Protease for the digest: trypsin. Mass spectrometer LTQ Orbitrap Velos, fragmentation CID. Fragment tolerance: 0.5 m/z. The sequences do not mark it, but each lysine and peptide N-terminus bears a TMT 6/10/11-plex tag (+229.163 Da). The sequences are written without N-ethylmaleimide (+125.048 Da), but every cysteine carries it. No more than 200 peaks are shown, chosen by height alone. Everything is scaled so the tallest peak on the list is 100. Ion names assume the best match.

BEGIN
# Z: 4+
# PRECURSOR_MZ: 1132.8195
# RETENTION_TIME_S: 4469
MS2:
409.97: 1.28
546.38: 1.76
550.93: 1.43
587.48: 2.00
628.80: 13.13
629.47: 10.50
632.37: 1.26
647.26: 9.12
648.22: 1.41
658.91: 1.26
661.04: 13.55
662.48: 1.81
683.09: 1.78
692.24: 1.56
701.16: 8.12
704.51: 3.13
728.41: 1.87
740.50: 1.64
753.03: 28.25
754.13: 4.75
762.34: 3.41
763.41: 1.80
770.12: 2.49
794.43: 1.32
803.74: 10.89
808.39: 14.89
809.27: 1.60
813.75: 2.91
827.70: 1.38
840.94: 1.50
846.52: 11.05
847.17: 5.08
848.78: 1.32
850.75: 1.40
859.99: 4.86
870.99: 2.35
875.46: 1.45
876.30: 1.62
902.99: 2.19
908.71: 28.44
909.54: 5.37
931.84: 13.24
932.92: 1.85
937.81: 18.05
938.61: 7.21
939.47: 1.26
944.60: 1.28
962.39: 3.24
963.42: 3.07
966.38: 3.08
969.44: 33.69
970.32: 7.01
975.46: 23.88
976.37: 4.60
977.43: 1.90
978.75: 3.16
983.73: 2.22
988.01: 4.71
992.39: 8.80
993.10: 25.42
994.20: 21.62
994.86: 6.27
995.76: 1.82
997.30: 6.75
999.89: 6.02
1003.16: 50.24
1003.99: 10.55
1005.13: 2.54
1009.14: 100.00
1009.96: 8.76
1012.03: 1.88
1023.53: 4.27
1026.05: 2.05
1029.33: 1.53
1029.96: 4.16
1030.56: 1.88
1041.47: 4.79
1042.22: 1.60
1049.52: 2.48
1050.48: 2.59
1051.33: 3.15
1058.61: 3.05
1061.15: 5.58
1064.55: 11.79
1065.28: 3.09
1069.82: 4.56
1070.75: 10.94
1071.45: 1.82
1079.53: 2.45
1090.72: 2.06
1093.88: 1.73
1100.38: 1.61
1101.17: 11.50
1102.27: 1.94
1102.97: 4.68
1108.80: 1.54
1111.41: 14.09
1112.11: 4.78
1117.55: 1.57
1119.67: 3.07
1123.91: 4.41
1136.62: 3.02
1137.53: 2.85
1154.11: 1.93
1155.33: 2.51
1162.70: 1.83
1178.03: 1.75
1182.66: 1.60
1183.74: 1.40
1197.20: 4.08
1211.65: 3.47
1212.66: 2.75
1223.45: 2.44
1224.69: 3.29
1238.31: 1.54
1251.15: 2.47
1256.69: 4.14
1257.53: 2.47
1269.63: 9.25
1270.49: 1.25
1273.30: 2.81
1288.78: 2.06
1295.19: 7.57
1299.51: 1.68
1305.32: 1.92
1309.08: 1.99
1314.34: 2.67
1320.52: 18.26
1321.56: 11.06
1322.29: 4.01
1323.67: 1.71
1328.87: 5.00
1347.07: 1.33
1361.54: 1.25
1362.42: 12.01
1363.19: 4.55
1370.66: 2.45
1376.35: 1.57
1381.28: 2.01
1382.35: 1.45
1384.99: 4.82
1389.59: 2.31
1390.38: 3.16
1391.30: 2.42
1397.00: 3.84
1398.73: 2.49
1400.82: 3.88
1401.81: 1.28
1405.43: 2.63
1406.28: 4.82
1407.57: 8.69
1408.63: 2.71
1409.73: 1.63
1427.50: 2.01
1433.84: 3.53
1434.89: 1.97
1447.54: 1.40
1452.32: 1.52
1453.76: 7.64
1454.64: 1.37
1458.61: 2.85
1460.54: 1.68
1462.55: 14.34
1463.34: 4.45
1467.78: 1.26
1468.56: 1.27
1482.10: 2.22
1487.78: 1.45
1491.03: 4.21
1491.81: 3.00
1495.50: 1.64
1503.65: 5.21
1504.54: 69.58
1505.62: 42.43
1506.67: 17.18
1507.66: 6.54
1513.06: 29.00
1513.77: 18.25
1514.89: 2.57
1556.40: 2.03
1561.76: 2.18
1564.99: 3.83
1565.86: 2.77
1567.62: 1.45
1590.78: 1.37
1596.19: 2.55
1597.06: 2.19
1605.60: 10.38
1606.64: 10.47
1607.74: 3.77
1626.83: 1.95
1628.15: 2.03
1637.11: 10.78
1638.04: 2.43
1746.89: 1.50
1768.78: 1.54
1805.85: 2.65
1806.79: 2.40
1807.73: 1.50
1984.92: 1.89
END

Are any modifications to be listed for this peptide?
No.

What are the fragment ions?
b21^3 (1009.14), y15 (1504.54), y15 M+1 (1505.62), b20-18^3 (969.44), b21^2 (1513.06), b18^3 (908.71), y15^2 (753.03), b20^3 (975.46), y13 (1320.52), b19^3 (937.81), b20^2 (1462.55), y22^2 (1111.41), y13^2 (661.04), b6^2 (628.80), b18^2 (1362.42), y13 M+1 (1321.56), y16^2 or a3 (803.74), y30^2 (1637.11), y16 M+1 (1606.64), y16 (1605.60), b16^2 (1269.63), y6 (647.26), b11^2 (992.39), y14 (1407.57), b8^2 (701.16), b6 (1256.69), b8 (1400.82), y28^2 (1564.99), y7 (762.34), y24^2 (1224.69), y9 (962.39), b4 (978.75), y11 (1136.62), y25^2 (1273.30), y14 M+1 (1408.63), y18 (1805.85), y10 (1049.52), b6 M+1 (1257.53), y12 (1223.45), y18 M+1 (1806.79), y14-18 (1389.59), b1 (587.48), y7 M+1 (763.41), y6 M+1 (648.22), b8 M+1 (1401.81)

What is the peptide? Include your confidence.
KPFFYDGSPEKPPEDDADSLTPSPSSSSLDTWGAGR, 99%

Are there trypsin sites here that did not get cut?
The peptide contains none.

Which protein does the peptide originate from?
SAM and SH3 domain-containing protein 1 (Sash1, P59808), residues 306 to 341.

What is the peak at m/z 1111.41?
Peak m/z 1111.41 -> y22^2: the last 22 residues (DDADSLTPSPSSSSLDTWGAGR), charge 2+.